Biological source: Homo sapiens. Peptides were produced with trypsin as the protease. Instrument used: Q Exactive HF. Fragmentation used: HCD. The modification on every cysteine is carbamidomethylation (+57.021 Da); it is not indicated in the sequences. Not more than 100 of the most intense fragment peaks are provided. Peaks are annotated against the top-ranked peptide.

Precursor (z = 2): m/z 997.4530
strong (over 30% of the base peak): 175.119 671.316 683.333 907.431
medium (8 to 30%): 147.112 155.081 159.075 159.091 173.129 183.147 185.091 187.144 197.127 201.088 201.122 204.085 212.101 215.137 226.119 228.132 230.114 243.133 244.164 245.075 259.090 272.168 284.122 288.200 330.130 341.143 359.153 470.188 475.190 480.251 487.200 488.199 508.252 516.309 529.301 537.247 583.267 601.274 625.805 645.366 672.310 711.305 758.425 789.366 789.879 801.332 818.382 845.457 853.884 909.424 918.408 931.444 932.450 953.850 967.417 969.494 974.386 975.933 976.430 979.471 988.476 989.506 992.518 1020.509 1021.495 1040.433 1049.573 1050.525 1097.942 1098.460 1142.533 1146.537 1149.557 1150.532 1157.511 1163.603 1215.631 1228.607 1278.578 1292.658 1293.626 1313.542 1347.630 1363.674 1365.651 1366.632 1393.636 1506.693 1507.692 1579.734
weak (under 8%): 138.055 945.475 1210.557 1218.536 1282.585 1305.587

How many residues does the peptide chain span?
The peptide is 18 residues long.

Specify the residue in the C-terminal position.
A, that is, alanine.

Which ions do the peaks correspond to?
537.247 = y4+; 711.305 = y6+ +SS; 907.431 = y8+ +PV; 1020.509 = y9+ +I; 1149.557 = y10+ +E; 1278.578 = y11+ +E; 1393.636 = y12+ +D; 1506.693 = y13+ +L; 818.382 = y14++ +E; 918.408 = y16++ +AE; 159.075 = b2+ +SA; 230.114 = b3+ +A; 359.153 = b4+ +E; 488.199 = b5+ +E; 601.274 = b6+ +L; 974.386 = b9+ +DEE; 909.424 = y16-H2O++; 212.101 = b3-H2O+; 341.143 = b4-H2O+; 470.188 = b5-H2O+; 583.267 = b6-H2O+; 330.130 = internal AEE; 475.190 = internal SSHY; 487.200 = internal EELD; 508.252 = internal PVSSH; 1507.692 = y13+ M+1

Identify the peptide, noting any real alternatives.
SAAEELDEEIPVSSHYFA
Probability correct: 0.99